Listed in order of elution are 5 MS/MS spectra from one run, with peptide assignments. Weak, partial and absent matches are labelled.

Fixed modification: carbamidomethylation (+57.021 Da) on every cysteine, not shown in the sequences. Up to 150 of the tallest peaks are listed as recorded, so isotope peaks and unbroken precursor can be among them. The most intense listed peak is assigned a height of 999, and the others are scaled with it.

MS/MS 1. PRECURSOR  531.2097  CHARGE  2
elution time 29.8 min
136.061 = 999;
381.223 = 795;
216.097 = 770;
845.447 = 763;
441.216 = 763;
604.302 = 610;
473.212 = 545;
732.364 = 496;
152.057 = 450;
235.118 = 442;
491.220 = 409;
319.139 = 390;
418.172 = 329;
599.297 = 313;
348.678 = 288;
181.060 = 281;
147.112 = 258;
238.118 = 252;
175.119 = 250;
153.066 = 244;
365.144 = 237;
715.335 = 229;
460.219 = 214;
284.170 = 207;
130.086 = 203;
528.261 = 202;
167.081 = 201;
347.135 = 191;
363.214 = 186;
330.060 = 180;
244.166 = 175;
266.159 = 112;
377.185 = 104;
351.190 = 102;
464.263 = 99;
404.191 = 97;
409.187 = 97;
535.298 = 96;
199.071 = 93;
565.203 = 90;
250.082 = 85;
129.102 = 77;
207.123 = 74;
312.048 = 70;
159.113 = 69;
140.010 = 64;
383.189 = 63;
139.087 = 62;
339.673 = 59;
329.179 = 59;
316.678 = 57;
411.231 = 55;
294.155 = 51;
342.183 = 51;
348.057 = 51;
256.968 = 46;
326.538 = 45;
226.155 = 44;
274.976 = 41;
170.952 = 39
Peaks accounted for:
| m/z | ion |
|---|---|
| 147.112 | y1 |
| 284.170 | y2 |
| 381.223 | y3 |
| 528.261 | y4 |
| 599.297 | y5 |
| 348.678 | y6++ |
| 199.071 | b2 |
| 129.102 | y1-H2O |
| 130.086 | y1-NH3 |
| 266.159 | y2-H2O |
| 363.214 | y3-H2O |
| 464.263 | y4-CH4SO |
| 535.298 | y5-CH4SO |
| 316.678 | y6-CH4SO++ |
| 383.189 | y7-H3PO4++ |
| 181.060 | b2-H2O |
| 348.057 | b3-H2O |
| 365.144 | b4-H3PO4 |
Candidate: [Gln->pyro-Glu]-QSS[Phospho]PAM[Oxidation]PHK (prob. 98%)
Mods: cyclisation to pyroglutamate on the N-terminus, phosphorylation on S3 and oxidation on M6
Monoisotopic mass: 1060.4049 Da
Backbone bonds with an ion: 7 of 8
Observed mass: 1060.405 Da
Order taken from the database: Q1-S2

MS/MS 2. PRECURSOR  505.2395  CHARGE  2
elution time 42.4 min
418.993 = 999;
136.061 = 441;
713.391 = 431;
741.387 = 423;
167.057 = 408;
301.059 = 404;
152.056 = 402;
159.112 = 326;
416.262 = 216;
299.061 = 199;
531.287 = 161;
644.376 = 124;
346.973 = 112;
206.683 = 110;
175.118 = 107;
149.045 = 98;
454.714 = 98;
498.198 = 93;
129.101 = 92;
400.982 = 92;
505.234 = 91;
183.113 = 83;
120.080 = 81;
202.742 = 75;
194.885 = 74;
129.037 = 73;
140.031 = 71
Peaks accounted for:
| m/z | ion |
|---|---|
| 175.118 | y1 |
| 416.262 | y3 |
| 531.287 | y4 |
| 644.376 | y5 |
| 454.714 | y7++ |
| 713.391 | y6-H3PO4 |
| 505.234 | parent++ |
Candidate: TPS[Phospho]IDLQR (prob. 95%)
Mods: phosphorylation on S3
Monoisotopic mass: 1008.4641 Da
Backbone bonds with an ion: 5 of 7
Observed mass: 1008.464 Da
Order taken from the database: P2-S3, L6-Q7

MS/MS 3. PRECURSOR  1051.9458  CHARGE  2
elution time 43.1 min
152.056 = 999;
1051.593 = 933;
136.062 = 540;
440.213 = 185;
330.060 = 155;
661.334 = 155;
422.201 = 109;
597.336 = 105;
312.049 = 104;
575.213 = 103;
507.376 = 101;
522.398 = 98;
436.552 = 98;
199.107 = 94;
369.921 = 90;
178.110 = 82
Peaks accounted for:
| m/z | ion |
|---|---|
| 661.334 | y5 |
| 199.107 | b2 |
| 597.336 | y5-CH4SO |
| 440.213 | b5-H3PO4 |
Candidate: TPAST[Phospho]PVSGTPQAS[Phospho]PM[Oxidation]IER (prob. 20%); or TPAS[Phospho]TPVSGTPQAS[Phospho]PM[Oxidation]IER (prob. 10%); or TPASTPVSGT[Phospho]PQAS[Phospho]PM[Oxidation]IER (prob. 5%); or TPAST[Phospho]PVSGT[Phospho]PQASPM[Oxidation]IER (prob. 5%)
Observed mass: 2101.877 Da

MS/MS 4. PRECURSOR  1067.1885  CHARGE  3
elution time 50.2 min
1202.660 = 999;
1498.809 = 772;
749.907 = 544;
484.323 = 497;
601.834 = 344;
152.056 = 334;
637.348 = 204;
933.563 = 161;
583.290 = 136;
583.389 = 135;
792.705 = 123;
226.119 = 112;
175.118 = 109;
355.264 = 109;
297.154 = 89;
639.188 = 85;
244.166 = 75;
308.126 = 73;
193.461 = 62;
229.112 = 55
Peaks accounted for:
| m/z | ion |
|---|---|
| 175.118 | y1 |
| 484.323 | y4 |
| 583.389 | y5 |
| 933.563 | y8 |
| 1202.660 | y11 |
| 601.834 | y11++ |
| 637.348 | y12++ |
| 1498.809 | y14 |
| 749.907 | y14++ |
| 297.154 | b4-H2O |
| 226.119 | internal PQ |
Candidate: VASGPSPGEGIS[Phospho]PQSAQAPQAPGDNHVVPVLR (prob. 30%); or VASGPS[Phospho]PGEGISPQSAQAPQAPGDNHVVPVLR (prob. 15%); or VASGPSPGEGISPQS[Phospho]AQAPQAPGDNHVVPVLR (prob. 10%); or VAS[Phospho]GPSPGEGISPQSAQAPQAPGDNHVVPVLR (prob. 5%)
Observed mass: 3198.544 Da

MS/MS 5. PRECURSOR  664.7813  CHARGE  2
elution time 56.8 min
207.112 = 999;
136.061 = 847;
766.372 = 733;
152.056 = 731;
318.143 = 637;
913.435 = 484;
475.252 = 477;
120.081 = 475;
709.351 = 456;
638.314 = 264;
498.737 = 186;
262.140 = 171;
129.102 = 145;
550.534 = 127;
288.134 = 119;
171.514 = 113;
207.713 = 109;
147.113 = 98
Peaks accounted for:
| m/z | ion |
|---|---|
| 147.113 | y1 |
| 262.140 | y2 |
| 475.252 | y5 |
| 638.314 | y6 |
| 709.351 | y7 |
| 766.372 | y8 |
| 913.435 | y9 |
| 129.102 | y1-H2O |
| 498.737 | y10-H2O++ |
| 318.143 | b3-H3PO4 |
| 120.081 | immonium F |
Candidate: S[Phospho]FTFGAYGGVDK (prob. 60%); or SFT[Phospho]FGAYGGVDK (prob. 35%)
Observed mass: 1327.548 Da

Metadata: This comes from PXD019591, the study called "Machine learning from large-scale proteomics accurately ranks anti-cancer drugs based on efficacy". Organism(s): Homo sapiens. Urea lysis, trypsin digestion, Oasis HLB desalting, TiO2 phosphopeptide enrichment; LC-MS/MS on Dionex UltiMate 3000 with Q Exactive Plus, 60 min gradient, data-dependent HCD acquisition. Conditions of this sample: material: cancer cell line. The sample was digested using trypsin. Measured on Q Exactive Plus.